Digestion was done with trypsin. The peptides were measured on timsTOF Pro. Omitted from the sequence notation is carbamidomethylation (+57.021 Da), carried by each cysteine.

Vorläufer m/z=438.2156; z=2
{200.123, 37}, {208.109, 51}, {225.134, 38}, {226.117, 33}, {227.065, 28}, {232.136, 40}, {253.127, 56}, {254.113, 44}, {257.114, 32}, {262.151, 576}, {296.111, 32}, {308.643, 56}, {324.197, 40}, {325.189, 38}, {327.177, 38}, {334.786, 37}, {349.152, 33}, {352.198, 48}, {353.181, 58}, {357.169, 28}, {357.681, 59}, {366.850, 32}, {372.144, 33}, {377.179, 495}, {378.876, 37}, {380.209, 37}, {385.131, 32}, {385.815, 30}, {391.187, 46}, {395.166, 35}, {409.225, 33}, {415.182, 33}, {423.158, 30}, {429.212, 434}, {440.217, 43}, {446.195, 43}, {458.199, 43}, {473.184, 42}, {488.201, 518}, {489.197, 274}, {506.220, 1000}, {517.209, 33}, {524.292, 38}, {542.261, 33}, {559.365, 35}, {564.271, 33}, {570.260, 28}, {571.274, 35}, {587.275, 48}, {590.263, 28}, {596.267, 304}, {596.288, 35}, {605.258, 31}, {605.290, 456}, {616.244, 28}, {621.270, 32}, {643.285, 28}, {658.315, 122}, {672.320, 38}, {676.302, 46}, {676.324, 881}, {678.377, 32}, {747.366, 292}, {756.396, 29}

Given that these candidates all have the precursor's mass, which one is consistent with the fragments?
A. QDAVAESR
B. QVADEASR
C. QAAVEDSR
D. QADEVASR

C = QAAVEDSR. b and y ions matched in the spectrum: 3 for A, 2 for B, 6 for C and 3 for D.

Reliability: 99%
Peak labels: b3-H2O = 253.13, b3-NH3 = 254.11, y2 = 262.15, b4-H2O = 352.20, b4-NH3 = 353.18, y3 = 377.18, int(AVED) = 415.18, precursor-H2O++ = 429.21, y4-NH3 = 489.20, y4 = 506.22, y5-H2O = 587.28, b6-H2O = 596.27, y5 = 605.29, y6-H2O = 658.32, y6 = 676.32, y7 = 747.37